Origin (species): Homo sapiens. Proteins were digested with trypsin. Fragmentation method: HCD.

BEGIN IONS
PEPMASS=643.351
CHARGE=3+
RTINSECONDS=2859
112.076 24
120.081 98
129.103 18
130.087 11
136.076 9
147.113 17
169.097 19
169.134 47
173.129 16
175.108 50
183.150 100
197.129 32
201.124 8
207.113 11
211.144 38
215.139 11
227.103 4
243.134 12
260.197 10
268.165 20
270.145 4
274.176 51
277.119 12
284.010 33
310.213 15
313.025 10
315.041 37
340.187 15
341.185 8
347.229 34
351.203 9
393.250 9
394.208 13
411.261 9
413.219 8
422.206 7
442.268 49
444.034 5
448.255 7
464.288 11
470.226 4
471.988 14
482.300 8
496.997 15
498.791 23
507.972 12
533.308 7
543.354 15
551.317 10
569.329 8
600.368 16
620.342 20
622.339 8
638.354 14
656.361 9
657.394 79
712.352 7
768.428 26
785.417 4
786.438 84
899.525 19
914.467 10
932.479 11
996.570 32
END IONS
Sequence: PVLTASSFQ[Deamidated]PIEGGPVSLK
Posterior probability: 0.99
Mods: deamidation on Q9
Theoretical neutral mass: 1927.0302 Da
Matched intensity: 66%
Protein: Fc receptor-like protein 2 (FCRL2, Q96LA5)
Protein's organism: Homo sapiens
Identified fragments: {"147.113": "y1 +K", "260.197": "y2 +L", "347.229": "y3 +S", "543.354": "y5 +PV", "600.368": "y6 +G", "657.394": "y7 +G", "786.438": "y8 +E", "899.525": "y9 +I", "996.570": "y10 +P", "498.791": "y10 2+", "197.129": "b2 +PV", "310.213": "b3 +L", "411.261": "b4 +T", "482.300": "b5 +A", "569.329": "b6 +S", "656.361": "b7 +S", "932.479": "b9 +FQ[Deamidated]", "129.103": "y1-H2O", "130.087": "y1-NH3", "215.139": "y4-NH3 2+", "768.428": "y8-H2O", "393.250": "b4-H2O", "464.288": "b5-H2O", "551.317": "b6-H2O", "638.354": "b7-H2O", "785.417": "b8-H2O", "914.467": "b9-H2O", "169.134": "a2", "173.129": "int. SL-CO", "183.150": "int. PI-CO", "201.124": "int. SL", "211.144": "int. PI", "227.103": "int. Q[Deamidated]P", "243.134": "int. IE", "277.119": "int. FQ[Deamidated]", "340.187": "int. Q[Deamidated]PI", "341.185": "int. GPVS", "120.081": "immonium F"}